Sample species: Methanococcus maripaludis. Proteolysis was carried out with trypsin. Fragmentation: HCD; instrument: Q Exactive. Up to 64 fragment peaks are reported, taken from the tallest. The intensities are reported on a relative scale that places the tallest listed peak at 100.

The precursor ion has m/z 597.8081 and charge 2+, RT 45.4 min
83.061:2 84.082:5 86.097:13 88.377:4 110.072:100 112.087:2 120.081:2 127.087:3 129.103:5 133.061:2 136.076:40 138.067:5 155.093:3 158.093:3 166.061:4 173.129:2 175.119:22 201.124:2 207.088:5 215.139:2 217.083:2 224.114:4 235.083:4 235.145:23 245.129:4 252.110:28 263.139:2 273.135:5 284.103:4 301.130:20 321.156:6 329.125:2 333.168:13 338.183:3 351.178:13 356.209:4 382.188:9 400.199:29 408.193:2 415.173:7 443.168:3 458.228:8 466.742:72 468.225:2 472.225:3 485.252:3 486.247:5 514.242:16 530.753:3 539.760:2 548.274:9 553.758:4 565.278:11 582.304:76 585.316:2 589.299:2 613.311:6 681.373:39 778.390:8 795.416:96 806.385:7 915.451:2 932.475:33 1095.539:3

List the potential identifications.
1. VYHNVPFYR (99%)

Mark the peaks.
H immonium 110.072 | R-NH3 immonium 112.087 | F immonium 120.081 | Y immonium 136.076 | y1-NH3 158.093 | y1 175.119 | internal HN-CO 224.114 | a2 235.145 | b2-H2O 245.129 | internal HN 252.110 | b2 263.139 | internal YH-CO 273.135 | internal YH 301.130 | y2-NH3 321.156 | y2 338.183 | internal HNV 351.178 | b3-H2O 382.188 | b3 400.199 | internal PFY 408.193 | internal YHN 415.173 | y7-NH3^2+ 458.228 | y7^2+ 466.742 | y3-NH3 468.225 | y3 485.252 | a4 486.247 | b4 514.242 | y8-NH3^2+ 539.760 | y8^2+ 548.274 | y4-NH3 565.278 | y4 582.304 | a5 585.316 | parent-NH3^2+ 589.299 | b5 613.311 | y5 681.373 | y6-NH3 778.390 | y6 795.416 | y7-NH3 915.451 | y7 932.475 | y8 1095.539